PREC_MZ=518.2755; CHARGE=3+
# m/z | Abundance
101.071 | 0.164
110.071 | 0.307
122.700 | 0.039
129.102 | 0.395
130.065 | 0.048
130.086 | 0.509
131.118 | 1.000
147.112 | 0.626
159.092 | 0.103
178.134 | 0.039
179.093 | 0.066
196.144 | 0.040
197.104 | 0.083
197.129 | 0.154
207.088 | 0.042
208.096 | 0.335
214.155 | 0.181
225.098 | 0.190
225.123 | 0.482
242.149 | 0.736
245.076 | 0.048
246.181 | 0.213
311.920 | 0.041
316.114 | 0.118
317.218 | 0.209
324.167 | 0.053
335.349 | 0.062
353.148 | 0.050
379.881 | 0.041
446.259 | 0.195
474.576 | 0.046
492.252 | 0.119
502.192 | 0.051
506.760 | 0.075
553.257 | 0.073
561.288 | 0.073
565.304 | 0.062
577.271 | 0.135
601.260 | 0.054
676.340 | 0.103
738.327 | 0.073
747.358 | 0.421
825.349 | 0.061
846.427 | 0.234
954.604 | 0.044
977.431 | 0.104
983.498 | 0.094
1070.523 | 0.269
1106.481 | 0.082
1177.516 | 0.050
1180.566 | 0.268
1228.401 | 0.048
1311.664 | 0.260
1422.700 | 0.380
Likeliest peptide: LQLQSHVWDEAVK (confidence 99%)
Modified residues: none | Theoretical neutral mass: 1551.8045 Da | Share of listed intensity explained: 70% | Bond coverage: 10 of 12 | Neutral mass: 1551.805 Da
Fragment annotation:
b2	242.15
y1	147.11
y1-NH3	130.09
b2-NH3	225.12
y6	747.36
y1-H2O	129.10
y12-NH3	1422.70
imm(H)	110.07
y9	1070.52
y10-H2O	1180.57
y11	1311.66
y7	846.43
y2	246.18
y3	317.22
y4	446.26
internal SH	225.10
a2	214.16
imm(Q)	101.07
y8(2+)	492.25
internal DEA	316.11
imm(W)	159.09
y8	983.50
internal SH-CO	197.10
y5	561.29
internal SHV	324.17
internal WDEA	502.19
internal DE	245.08
internal SH-H2O	207.09

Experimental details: The digestion used trypsin. The instrument in this experiment was Q Exactive. Where isotope peaks gave a fragment's charge, it was converted to its singly charged m/z.